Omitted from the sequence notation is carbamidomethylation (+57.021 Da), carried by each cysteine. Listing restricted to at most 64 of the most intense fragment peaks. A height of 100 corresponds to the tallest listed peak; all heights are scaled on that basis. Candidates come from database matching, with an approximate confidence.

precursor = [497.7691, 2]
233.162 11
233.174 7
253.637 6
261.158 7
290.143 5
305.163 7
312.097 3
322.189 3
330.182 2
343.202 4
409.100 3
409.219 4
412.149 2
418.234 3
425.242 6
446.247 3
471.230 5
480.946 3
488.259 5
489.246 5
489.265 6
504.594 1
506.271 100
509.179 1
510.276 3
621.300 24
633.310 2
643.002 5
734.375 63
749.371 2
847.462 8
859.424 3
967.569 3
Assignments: 322.189 -> y2 +FR, 409.219 -> y3 +S, 506.271 -> y4 +P, 253.637 -> y4++, 621.300 -> y5 +D, 734.375 -> y6 +L, 847.462 -> y7 +L, 261.158 -> b2 +FL, 489.265 -> b4 +LD, 305.163 -> y2-NH3, 488.259 -> y4-H2O, 489.246 -> y4-NH3, 233.162 -> a2
Peptide: FLLDPSFR (very high)
Modified residues: none | Mass error: -4.7 ppm | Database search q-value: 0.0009 | Protein: GCN5-related N-acetyltransferase (Fjoh_2015, A5FIB9) | Protein positions: 230-237 | Order not fixed by the main ion series: F7-R8

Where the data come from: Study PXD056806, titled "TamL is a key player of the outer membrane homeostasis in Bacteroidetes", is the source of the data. Taxonomy: Flavobacterium johnsoniae. The sample: medium: CYE medium. The proteins were cleaved with trypsin. Instrument | timsTOF Pro.